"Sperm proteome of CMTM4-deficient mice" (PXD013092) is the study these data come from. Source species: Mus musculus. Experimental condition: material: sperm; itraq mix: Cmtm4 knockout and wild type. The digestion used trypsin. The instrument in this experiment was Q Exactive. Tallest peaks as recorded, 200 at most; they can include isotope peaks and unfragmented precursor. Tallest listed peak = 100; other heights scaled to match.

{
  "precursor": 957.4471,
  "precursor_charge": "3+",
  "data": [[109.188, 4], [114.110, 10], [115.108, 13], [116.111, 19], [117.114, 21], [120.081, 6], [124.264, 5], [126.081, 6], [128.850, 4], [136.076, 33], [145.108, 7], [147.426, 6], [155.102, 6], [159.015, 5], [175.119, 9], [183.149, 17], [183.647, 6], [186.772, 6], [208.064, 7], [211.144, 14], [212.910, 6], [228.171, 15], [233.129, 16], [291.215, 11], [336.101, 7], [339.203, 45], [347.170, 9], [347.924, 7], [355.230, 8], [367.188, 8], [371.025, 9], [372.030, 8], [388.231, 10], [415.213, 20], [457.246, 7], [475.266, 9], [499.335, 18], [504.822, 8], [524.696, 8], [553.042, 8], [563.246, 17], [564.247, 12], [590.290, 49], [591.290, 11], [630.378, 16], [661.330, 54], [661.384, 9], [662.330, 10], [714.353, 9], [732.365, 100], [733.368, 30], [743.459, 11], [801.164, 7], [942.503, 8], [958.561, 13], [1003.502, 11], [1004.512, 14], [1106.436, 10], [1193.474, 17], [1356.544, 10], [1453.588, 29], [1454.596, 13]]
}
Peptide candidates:
* [iTRAQ4plex]-ATASDAAPLQYLAPYSGC[Carbamidomethyl]SMGEYFR, 0.90
Molecular formula: C124[13C]3H188N31[15N]O40S2
Error: +0.8 ppm
Intensity explained: 62%
Bond coverage: 11 of 24
Protein: ATP synthase F(1) complex subunit alpha, mitochondrial (Atp5f1a, Q03265)
Residues: 277-301
Protein's organism: Mus musculus
Precursor neutral mass: 2869.319 Da
Order taken from the database: A1-A3, P8-L9, Q10-A13, G17-F24
Peak identities: 114.110 = reporter, 115.108 = reporter, 116.111 = reporter, 117.114 = reporter, 120.081 = imm(F), 136.076 = imm(Y), 145.108 = intact tag, 175.119 = y1, 183.149 = internal PL-CO, 211.144 = internal PL, 339.203 = internal PLQ, 388.231 = b3, 475.266 = b4, 590.290 = b5, 591.290 = b5 iso1, 661.330 = b6, 662.330 = b6 iso1, 714.353 = b7-H2O, 732.365 = b7, 733.368 = b7 iso1, 942.503 = b9, 1106.436 = y9, 1193.474 = y10, 1356.544 = y11, 1453.588 = y12, 1454.596 = y12 iso1